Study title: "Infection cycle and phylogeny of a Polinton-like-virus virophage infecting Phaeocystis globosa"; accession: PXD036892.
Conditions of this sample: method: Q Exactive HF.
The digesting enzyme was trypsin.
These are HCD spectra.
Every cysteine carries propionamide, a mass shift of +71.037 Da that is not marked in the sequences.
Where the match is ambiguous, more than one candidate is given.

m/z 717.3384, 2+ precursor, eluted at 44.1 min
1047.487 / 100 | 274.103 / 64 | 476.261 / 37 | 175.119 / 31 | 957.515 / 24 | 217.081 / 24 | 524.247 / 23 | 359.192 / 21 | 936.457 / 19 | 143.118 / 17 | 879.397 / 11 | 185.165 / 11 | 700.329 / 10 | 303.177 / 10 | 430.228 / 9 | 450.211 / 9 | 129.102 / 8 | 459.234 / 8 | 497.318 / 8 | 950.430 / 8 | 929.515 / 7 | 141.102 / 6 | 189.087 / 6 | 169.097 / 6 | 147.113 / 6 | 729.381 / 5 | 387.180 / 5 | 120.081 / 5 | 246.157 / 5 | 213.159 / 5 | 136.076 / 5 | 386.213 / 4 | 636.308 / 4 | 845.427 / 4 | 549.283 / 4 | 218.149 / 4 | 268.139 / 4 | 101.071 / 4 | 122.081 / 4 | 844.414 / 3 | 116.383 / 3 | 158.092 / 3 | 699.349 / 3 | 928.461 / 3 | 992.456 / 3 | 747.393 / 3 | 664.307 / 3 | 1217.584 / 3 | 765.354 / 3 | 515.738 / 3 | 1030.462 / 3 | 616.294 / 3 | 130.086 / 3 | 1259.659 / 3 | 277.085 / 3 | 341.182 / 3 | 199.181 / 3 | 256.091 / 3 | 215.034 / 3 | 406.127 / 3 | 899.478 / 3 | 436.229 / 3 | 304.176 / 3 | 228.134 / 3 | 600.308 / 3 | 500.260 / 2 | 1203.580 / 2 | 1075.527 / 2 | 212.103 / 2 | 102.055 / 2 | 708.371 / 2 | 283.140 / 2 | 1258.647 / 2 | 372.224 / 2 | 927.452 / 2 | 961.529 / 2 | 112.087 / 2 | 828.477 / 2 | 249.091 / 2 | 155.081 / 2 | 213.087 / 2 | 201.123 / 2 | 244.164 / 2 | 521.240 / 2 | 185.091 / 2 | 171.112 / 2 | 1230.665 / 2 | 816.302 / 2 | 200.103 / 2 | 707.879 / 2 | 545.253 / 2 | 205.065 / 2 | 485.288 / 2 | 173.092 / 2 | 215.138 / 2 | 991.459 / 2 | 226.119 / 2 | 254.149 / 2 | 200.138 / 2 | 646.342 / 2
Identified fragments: 175.119 y(1) | 636.308 y(5) | 765.354 y(6) | 879.397 y(7) | 950.430 y(8) | 1047.487 y(9) | 524.247 y(9) 2+ | 1217.584 y(11) | 217.081 b(2) | 274.103 b(3) | 158.092 y(1)-NH3 | 1030.462 y(9)-NH3 | 515.738 y(9)-NH3 2+ | 256.091 b(3)-H2O | 189.087 a(2) | 141.102 int PA-CO | 143.118 int GI-CO | 169.097 int PA | 171.112 int GI | 283.140 int PAN | 102.055 E immonium | 112.087 R-NH3 immonium
Assignment: SEGIPANEM(diox)NALR [0.85]
Modified residues: dioxidation on M9 | Molecular formula: C57H96N18O23S | Matched intensity: 47% | Cleavages seen: 8 of 12 | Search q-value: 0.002 | Precursor neutral mass: 1432.662 Da